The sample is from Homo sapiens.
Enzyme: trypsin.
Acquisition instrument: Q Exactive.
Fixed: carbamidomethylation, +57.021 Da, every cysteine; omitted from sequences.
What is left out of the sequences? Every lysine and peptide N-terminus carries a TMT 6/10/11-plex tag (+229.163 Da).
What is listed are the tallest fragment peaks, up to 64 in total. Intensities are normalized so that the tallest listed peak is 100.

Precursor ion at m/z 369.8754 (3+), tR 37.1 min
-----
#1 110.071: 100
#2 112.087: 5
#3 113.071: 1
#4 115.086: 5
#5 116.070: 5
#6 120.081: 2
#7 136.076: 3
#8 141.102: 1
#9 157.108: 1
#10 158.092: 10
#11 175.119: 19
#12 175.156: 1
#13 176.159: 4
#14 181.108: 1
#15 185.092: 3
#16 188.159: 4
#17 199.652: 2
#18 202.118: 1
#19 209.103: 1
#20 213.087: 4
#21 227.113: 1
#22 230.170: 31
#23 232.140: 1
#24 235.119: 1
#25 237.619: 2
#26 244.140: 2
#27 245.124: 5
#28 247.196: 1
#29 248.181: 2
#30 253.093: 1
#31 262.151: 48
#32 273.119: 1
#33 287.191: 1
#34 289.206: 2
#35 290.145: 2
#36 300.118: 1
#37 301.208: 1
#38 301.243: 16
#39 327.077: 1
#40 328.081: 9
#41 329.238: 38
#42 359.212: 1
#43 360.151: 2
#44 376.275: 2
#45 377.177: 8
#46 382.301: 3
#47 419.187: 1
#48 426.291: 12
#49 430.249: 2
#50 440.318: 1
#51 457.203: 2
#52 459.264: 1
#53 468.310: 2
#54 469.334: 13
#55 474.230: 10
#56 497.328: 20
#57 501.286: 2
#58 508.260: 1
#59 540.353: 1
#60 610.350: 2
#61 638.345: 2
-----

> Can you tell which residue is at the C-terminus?
R (arginine).

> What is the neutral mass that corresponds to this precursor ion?
Neutral mass = 3 × (m/z − 1.00728) = 1106.604 Da.

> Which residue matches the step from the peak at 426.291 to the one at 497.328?
Difference 71.037, in line with alanine (A) (residue mass 71.037).

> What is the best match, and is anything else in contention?
VPAHPDSR
Assignment confidence: confident

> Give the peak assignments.
m/z 110.071: imm H
m/z 112.087: imm R-NH3
m/z 157.108: y1-H2O
m/z 158.092: y1-NH3
m/z 175.119: y1
m/z 181.108: internal-AH-CO
m/z 185.092: internal-PD-CO
m/z 209.103: internal-AH
m/z 213.087: internal-PD
m/z 230.170: tag ion
m/z 235.119: internal-HP
m/z 237.619: y4++
m/z 244.140: y2-H2O
m/z 245.124: y2-NH3
m/z 262.151: y2
m/z 300.118: internal-PDS
m/z 301.243: a1
m/z 329.238: b1
m/z 360.151: y3-NH3
m/z 377.177: y3
m/z 426.291: b2
m/z 457.203: y4-NH3
m/z 469.334: a3
m/z 474.230: y4
m/z 497.328: b3

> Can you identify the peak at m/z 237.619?
The signal at m/z 237.619 is annotated y4++: the last 4 residues (PDSR), charge 2+.